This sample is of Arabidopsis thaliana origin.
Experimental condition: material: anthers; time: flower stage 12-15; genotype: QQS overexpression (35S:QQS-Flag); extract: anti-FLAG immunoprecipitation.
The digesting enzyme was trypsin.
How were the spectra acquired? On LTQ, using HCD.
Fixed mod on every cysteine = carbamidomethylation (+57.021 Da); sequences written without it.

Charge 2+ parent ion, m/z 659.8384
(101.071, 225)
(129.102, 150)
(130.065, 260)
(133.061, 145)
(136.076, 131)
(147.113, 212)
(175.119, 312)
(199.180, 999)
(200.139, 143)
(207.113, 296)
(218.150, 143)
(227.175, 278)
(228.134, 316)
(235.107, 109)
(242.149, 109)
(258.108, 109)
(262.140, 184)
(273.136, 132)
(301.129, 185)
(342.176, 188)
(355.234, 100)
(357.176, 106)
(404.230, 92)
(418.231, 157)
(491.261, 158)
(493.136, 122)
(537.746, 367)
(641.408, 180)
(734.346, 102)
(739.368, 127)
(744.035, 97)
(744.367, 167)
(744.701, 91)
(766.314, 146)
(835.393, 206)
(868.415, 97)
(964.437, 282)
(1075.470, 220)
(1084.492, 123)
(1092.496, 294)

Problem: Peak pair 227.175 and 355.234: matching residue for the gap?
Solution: Subtraction gives 128.059, which matches the residue mass of glutamine (Q) (128.059).

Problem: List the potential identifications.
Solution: IIQETNESWAK - 0.99

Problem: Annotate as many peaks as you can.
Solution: 199.180 -> a(2); 537.746 -> y(9)-18^2+; 1092.496 -> y(9); 964.437 -> y(8); 227.175 -> b(2); 101.071 -> imm. Q; 1075.470 -> y(9)-17; 147.113 -> y(1); 835.393 -> y(7); 491.261 -> y(4); 129.102 -> y(1)-18; 218.150 -> y(2); 200.139 -> y(2)-18; 1084.492 -> b(9)-17; 242.149 -> internal IQ; 258.108 -> internal QE; 734.346 -> y(6); 355.234 -> b(3); 404.230 -> y(3)

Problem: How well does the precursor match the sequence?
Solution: The calculated value is m/z 659.8355, and the resulting error is +4.4 ppm.

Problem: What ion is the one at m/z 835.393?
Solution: It is y(7) at m/z 835.393: the last 7 residues (TNESWAK), charge 1+.

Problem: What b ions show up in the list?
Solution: b2 and b3.

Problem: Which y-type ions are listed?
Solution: y1, y2, y3, y4, y6, y7, y8 and y9.